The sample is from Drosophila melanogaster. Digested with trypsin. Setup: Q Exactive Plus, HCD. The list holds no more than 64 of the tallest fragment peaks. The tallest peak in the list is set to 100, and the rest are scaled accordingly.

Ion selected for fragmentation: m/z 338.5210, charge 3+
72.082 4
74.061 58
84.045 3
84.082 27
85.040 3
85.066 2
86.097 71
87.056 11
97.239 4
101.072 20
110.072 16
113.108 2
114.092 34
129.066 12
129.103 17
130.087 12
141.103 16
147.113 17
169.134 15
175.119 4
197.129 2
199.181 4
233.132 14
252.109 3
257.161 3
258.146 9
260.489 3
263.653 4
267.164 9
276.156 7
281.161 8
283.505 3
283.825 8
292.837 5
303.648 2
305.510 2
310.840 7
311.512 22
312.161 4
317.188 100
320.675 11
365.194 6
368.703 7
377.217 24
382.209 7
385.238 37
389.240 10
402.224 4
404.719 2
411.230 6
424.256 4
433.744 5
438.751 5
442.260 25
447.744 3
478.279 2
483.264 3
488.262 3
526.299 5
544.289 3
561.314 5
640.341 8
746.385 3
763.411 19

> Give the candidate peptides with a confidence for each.
M(ox)IINHIEK
Certainty: 99%

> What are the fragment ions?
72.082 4 ?
74.061 58 y1^2+
84.045 3 imm E-H2O
84.082 27 imm K-NH3
85.040 3 ?
85.066 2 ?
86.097 71 imm L/I
87.056 11 imm N
97.239 4 ?
101.072 20 ?
110.072 16 imm H
113.108 2 ?
114.092 34 ?
129.066 12 ?
129.103 17 y1-H2O
130.087 12 y1-NH3
141.103 16 ?
147.113 17 y1
169.134 15 ?
175.119 4 ?
197.129 2 b2-CH4SO
199.181 4 ?
233.132 14 a2
252.109 3 ?
257.161 3 ?
258.146 9 y2-H2O
260.489 3 ?
263.653 4 y4^2+
267.164 9 ?
276.156 7 y2
281.161 8 ?
283.505 3 ?
283.825 8 ?
292.837 5 ?
303.648 2 ?
305.510 2 ?
310.840 7 ?
311.512 22 ?
312.161 4 y5-NH3^2+
317.188 100 parent-CH4SO^3+
320.675 11 y5^2+
365.194 6 internal INH
368.703 7 y6-NH3^2+
377.217 24 y6^2+
382.209 7 ?
385.238 37 ?
389.240 10 y3
402.224 4 ?
404.719 2 ?
411.230 6 ?
424.256 4 b4-CH4SO
433.744 5 ?
438.751 5 ?
442.260 25 ?
447.744 3 ?
478.279 2 internal IINH
483.264 3 ?
488.262 3 ?
526.299 5 y4
544.289 3 ?
561.314 5 b5-CH4SO
640.341 8 y5
746.385 3 ?
763.411 19 ?